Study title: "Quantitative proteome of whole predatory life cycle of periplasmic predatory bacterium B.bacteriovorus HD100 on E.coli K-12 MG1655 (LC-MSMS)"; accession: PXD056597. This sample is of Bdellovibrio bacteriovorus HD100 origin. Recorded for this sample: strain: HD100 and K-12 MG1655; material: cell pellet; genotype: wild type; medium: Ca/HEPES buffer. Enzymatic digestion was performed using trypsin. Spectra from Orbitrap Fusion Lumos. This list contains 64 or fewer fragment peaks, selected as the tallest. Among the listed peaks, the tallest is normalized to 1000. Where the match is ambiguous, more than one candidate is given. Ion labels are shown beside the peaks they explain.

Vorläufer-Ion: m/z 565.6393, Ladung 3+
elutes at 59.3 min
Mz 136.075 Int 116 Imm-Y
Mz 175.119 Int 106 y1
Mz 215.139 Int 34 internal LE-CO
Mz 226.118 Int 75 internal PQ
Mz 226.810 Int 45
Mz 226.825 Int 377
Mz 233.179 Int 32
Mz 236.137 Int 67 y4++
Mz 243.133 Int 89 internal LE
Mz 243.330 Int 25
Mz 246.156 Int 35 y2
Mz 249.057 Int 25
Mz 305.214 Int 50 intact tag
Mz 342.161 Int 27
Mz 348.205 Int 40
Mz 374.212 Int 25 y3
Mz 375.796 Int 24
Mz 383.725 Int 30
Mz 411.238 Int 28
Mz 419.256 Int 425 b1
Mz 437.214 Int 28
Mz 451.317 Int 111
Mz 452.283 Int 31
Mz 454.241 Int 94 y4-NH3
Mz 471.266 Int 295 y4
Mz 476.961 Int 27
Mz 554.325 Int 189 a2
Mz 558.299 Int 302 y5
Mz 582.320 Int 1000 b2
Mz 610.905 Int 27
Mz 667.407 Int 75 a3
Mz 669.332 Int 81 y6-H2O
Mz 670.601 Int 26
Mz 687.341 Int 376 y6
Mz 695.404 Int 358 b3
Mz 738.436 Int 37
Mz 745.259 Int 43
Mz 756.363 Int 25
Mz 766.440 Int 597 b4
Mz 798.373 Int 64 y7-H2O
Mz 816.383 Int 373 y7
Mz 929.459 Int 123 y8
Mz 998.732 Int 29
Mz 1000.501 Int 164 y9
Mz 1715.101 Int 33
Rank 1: (tmtpro)-NYLALEESPQAR
Reliability: 99%
Runners-up: nothing close
Modified residues: a TMTpro tag on the N-terminus | Molecular formula: C68[13C]7H120N18[15N]2O24 | Theoretical neutral mass: 1693.8960 Da | Mass error: +0.0 ppm | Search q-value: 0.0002 | Protein's organism: Bdellovibrio bacteriovorus | Order taken from the database: none